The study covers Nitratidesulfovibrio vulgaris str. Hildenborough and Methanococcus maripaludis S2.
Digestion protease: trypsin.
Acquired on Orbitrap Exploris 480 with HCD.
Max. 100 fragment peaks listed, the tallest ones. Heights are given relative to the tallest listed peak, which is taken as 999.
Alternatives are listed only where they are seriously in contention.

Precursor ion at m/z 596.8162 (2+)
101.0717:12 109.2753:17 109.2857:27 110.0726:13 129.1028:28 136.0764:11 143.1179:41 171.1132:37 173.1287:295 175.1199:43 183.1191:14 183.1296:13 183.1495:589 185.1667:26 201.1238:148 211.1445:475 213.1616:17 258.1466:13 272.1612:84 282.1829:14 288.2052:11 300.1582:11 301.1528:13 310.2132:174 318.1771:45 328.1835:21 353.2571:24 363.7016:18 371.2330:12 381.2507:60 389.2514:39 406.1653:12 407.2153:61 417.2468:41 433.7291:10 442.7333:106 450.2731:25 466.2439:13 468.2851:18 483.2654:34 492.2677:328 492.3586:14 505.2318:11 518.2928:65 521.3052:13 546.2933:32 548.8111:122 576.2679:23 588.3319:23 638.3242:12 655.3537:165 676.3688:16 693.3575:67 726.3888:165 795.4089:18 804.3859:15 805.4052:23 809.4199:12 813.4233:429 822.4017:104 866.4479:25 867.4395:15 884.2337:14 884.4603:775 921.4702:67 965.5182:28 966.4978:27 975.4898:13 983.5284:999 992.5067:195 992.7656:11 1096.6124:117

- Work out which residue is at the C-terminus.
  K, that is, lysine.

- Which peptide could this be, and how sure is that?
  - TVAVEFEVNGK: confident, 99%

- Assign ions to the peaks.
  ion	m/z
a2	173.13
y9	992.51
b2	201.12
y7	822.40
b3	272.16
y6	693.36
y8	921.47
y3	318.18
y4	417.25
y5	546.29
y1-H2O	129.10
y7-H2O	804.39
y9-NH3	975.49
y3-NH3	301.15
b4	371.23

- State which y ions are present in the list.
  y3, y4, y5, y6, y7, y8 and y9.